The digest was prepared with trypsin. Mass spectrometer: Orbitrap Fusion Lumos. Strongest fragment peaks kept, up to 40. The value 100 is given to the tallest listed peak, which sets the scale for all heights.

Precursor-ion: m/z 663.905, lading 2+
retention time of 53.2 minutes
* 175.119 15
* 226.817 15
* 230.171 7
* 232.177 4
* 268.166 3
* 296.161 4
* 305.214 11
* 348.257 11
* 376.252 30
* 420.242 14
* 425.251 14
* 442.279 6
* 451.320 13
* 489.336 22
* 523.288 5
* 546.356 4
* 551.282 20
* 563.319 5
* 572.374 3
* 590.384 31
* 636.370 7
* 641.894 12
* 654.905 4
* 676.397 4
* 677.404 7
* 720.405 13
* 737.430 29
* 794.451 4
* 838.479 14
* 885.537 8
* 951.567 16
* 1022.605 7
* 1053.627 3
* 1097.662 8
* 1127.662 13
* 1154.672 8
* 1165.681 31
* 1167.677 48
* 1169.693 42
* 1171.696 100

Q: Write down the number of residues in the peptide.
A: 10 amino acid residues.

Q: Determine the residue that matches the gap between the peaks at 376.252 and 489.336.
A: The gap comes to 113.084. The residue that fits is leucine or isoleucine (L/I), residue mass 113.084.

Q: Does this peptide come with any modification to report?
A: Yes, the peptide has a TMTpro tag on the N-terminus.

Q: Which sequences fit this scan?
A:
1. [TMTpro]-AITPPTPAVR (99%)

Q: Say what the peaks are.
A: 175.119: y1 | 268.166: int. PAV | 296.161: int. TPP | 305.214: tag ion | 348.257: a1 | 376.252: b1 | 425.251: y4-NH3 | 442.279: y4 | 489.336: b2 | 563.319: int. PPTPAV | 572.374: b3-H2O | 590.384: b3 | 654.905: parent-H2O²⁺ | 720.405: y7-NH3 | 737.430: y7 | 838.479: y8 | 885.537: b6 | 951.567: y9 | 1053.627: b8

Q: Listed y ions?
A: y1, y4, y7, y8 and y9.

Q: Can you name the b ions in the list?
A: b1, b2, b3, b6 and b8.